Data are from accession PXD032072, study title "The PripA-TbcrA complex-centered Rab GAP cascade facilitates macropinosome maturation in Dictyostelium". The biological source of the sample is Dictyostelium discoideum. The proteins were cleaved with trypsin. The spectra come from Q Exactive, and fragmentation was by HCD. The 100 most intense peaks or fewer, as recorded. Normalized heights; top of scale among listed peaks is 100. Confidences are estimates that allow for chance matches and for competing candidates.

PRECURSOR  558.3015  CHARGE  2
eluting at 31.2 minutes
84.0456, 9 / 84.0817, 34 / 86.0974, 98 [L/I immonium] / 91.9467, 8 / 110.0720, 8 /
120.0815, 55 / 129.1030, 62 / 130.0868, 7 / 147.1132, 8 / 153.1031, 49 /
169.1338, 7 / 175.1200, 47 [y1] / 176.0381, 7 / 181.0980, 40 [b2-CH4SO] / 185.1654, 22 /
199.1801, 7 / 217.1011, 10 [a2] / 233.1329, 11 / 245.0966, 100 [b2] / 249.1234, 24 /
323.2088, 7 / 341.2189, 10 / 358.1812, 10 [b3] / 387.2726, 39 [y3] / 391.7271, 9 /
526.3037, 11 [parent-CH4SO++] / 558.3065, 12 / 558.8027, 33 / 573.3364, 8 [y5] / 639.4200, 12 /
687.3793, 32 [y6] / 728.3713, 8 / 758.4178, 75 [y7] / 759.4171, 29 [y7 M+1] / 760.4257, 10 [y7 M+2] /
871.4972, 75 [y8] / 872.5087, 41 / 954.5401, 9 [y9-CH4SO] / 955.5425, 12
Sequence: PM[+15.9949]IANADIVR
Probability: 99%
Other possibilities: none in contention
PTMs: oxidation on M2; Elemental formula: C47H82N14O15S; Calculated mass: 1114.5805 Da; Intensity explained: 56%; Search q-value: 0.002; Protein match: Large ribosomal subunit protein uL4 (rpl4, Q54Z69); Residues: 281-290; Protein's organism: Dictyostelium discoideum; Neutral mass: 1114.588 Da